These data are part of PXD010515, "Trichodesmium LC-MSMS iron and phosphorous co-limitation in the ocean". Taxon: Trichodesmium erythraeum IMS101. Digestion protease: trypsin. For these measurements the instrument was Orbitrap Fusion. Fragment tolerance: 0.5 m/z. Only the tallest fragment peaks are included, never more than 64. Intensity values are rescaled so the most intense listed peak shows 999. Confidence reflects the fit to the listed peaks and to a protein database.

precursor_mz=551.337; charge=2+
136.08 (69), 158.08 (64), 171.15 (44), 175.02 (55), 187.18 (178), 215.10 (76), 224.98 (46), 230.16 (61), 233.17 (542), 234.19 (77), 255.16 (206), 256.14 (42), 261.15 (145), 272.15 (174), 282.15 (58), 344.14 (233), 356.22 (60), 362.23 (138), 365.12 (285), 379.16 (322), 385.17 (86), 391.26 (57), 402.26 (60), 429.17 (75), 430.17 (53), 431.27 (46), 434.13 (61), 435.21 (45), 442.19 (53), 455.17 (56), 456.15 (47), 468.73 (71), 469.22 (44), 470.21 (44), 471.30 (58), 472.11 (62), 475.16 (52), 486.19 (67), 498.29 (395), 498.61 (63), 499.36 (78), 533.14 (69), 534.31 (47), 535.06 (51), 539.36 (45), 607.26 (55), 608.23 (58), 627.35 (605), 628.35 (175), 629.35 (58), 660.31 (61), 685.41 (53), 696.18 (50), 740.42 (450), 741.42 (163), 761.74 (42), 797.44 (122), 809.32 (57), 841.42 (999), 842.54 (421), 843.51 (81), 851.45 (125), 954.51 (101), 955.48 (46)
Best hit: FLTLEILPR
ID confidence: 0.99
PTMs: none; Elemental formula: C53H88N12O13; Cleavages seen: 8 of 8; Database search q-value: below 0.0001; From protein: Glycosyl transferase, group 1 (Tery_0146, Q11A33); Species: Trichodesmium erythraeum; Observed mass: 1100.659 Da
Explained peaks:
y1: 175.02
y2: 272.15
y3: 385.17
y4: 498.29
y5: 627.35
y6: 740.42
y7: 841.42
y8: 954.51
b2: 261.15
b3: 362.23
b4: 475.16
y1-NH3: 158.08
y2-NH3: 255.16
b3-H2O: 344.14
a2: 233.17
y5 M+1: 628.35
y6 M+1: 741.42
y7 M+1: 842.54
y8 M+1: 955.48